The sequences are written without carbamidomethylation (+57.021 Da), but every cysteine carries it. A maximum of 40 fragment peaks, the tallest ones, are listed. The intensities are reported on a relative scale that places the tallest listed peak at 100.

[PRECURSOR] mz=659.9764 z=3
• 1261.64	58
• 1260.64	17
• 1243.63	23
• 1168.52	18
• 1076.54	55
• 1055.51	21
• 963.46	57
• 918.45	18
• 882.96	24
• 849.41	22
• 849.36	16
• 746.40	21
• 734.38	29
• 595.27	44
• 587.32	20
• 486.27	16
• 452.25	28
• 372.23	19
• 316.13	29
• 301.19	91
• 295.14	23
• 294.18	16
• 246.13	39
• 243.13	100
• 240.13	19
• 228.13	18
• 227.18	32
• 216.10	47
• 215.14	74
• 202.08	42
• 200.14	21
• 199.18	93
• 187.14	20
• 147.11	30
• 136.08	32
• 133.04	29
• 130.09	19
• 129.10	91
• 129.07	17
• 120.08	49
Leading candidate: unknown
Neutral mass: 1976.907 Da

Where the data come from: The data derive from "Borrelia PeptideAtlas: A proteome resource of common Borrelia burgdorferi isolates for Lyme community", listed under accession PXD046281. Species sampled: Borreliella burgdorferi. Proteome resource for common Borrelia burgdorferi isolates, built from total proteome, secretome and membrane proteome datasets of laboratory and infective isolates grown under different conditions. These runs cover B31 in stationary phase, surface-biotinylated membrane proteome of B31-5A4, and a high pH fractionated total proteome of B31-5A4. Sample details: run type: fraction series; strain: B31-5A4; extract: total proteome, high pH reversed-phase fractionation; fraction: fraction 13.